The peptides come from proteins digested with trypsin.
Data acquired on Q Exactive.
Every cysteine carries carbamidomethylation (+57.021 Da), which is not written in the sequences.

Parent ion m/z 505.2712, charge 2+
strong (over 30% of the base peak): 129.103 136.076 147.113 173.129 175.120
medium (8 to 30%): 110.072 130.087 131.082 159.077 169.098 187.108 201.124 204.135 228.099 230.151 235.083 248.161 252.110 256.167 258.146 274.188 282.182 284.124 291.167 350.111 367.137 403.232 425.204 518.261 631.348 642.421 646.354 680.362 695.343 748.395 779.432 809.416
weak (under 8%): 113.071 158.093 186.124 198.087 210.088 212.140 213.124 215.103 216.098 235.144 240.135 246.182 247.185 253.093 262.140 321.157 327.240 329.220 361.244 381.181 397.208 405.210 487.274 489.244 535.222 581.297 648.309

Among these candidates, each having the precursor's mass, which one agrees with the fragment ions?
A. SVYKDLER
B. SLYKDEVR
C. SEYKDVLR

The answer is B. Count of matched b and y ions: 2 for A, 8 for B and 1 for C.

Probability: 99%
Ion assignments: 136.08 is imm(Y); 173.13 is a(2); 175.12 is y(1); 809.42 is y(6); 274.19 is y(2); 518.26 is y(4); 646.35 is y(5); 403.23 is y(3); 201.12 is b(2); 158.09 is y(1)-NH3; 405.21 is y(6) 2+